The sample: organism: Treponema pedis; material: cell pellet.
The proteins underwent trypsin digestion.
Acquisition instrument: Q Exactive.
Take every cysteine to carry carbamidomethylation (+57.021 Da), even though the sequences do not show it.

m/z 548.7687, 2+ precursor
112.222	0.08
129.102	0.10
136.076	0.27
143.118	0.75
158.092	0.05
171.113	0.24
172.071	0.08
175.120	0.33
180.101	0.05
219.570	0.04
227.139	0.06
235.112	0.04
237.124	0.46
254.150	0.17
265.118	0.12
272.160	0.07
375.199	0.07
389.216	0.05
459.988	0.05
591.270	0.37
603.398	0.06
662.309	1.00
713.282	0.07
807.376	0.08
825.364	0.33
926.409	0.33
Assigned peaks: 136.076: immonium Y | 143.118: a2 | 158.092: y1-NH3 | 171.113: b2 | 175.120: y1 | 237.124: int TY-CO | 254.150: b3-H2O | 265.118: int TY | 272.160: b3 | 375.199: y3 | 591.270: y5 | 662.309: y6 | 807.376: y7-H2O | 825.364: y7 | 926.409: y8
Suggested sequence: GITYASEAER (firm)
Mods: none | Calculated mass: 1095.5197 Da | Share of listed intensity explained: 87% | Cleavages seen: 6 of 9 | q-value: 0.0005 | Protein: DUF4954 domain-containing protein (TPE_1461, S6A3Y7) | Measured neutral mass: 1095.523 Da | Order not fixed by the main ion series: G1-I2, S6-E7, A8-E9